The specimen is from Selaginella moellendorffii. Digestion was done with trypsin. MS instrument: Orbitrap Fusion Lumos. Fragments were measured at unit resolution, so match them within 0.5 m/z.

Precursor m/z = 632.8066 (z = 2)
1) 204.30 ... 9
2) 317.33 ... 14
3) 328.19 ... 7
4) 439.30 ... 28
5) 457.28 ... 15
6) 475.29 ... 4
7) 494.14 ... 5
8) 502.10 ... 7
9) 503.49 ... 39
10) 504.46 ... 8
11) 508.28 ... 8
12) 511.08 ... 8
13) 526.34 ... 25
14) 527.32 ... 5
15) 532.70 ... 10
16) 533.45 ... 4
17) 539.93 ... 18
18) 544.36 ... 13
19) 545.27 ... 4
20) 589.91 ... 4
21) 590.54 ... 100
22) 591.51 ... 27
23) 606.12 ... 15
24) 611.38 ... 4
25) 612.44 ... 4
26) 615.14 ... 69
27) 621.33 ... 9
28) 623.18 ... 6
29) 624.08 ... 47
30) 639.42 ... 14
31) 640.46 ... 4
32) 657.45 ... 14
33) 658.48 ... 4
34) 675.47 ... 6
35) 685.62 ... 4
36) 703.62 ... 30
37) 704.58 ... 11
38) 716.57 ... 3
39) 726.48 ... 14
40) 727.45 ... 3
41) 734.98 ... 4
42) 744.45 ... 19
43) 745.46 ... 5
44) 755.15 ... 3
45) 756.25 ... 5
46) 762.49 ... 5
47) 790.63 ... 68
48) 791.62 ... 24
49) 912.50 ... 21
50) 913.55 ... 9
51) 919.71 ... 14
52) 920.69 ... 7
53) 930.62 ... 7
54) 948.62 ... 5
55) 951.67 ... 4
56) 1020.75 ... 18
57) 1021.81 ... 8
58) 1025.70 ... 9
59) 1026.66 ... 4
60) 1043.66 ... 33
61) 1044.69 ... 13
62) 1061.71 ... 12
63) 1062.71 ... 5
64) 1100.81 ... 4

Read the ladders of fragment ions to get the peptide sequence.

Precursor at m/z 632.8066 and 2+, hence neutral mass 1263.599 Da.

With water plus a proton (19.018) as the starting point, the y ladder from the C-terminus reads:
y2 204.30: +185.28 = a gap that could be A + N, or G + K/Q
y3 317.33: +113.03 = L/I
y4 503.49: +186.16 = W
y5 590.54: +87.05 = S
y6 703.62: +113.08 = L/I
y7 790.63: +87.01 = S
y8 919.71: +129.08 = E
y9 1020.75: +101.04 = T
The gap from the last y ion to the whole peptide (MH+) is 243.86, which corresponds to a gap that could be D + E, or F + P, or L/I + M, or M(+15.99) + P

Reading from the N-terminal end, the b series starts at a proton (1.007):
b 475.29: +474.28 = a stretch that the mass alone does not identify
b 675.47: +200.18 = a gap that could be A + E, or C + P, or L/I + S, or T + V
b 762.49: +87.02 = S
b 948.62: +186.13 = W
b 1061.71: +113.09 = L/I
Gap from the last b ion to MH+ - H2O: 184.89 = a gap that could be A + N, or G + K/Q

The steps fix [gap 243.86]TESLSWL[gap 185.28], where a mass stands for residues that they leave open. L stands for leucine or isoleucine, which have the same mass.

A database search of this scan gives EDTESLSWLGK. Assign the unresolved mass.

The gap of 243.86 is ED, calculated 244.070.
The gap of 185.28 is GK, calculated 185.116.
The whole peptide comes to 1263.598 Da, against 1263.599 measured.

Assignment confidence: near certain
Labelled peaks:
y5	590.54
y7	790.63
p-18^2	624.08
y4	503.49
b9-18	1043.66
y6	703.62
y5+i	591.51
y7+i	791.62
b7-18	744.45
y9	1020.75
b4-18	457.28
b6-18	657.45
y8	919.71
y3	317.33
b9-18+i	1044.69
b5-18	544.36
b9	1061.71
y6+i	704.58
y2	204.30
y4+i	504.46
y9^2	511.08
y9+i	1021.81
y8+i	920.69
b8-18	930.62
b6	675.47
b9+i	1062.71
b7	762.49
b8	948.62
b7-18+i	745.46
b4	475.29
b5-18+i	545.27
b10-18	1100.81
y6-18	685.62